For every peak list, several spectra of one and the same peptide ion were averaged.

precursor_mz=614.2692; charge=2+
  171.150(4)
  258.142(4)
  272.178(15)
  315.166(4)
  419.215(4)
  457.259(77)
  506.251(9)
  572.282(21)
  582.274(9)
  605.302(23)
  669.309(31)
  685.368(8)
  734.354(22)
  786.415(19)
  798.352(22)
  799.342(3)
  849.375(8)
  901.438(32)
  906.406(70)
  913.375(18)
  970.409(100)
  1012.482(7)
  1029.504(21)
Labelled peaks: [(970.409, "y8"), (906.406, "y8-CH4SO"), (669.309, "y5"), (605.302, "y5-CH4SO"), (734.354, "y6-CH4SO"), (798.352, "y6"), (913.375, "y7"), (272.178, "y2"), (582.274, "y4"), (849.375, "y7-CH4SO"), (419.215, "y3"), (258.142, "b3"), (315.166, "b4"), (799.342, "y6 isotope")]
Possible identities:
* SGIGDESYM[Oxidation]PR: very strong, 99%
PTMs: oxidation on M9; Elemental formula: C50H78N14O20S; Calculated monoisotopic mass: 1226.5238 Da; Matched intensity: 63%; Bond coverage: 7 of 10

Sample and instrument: Origin (species): Zea mays. Peptide fragmentation: CID.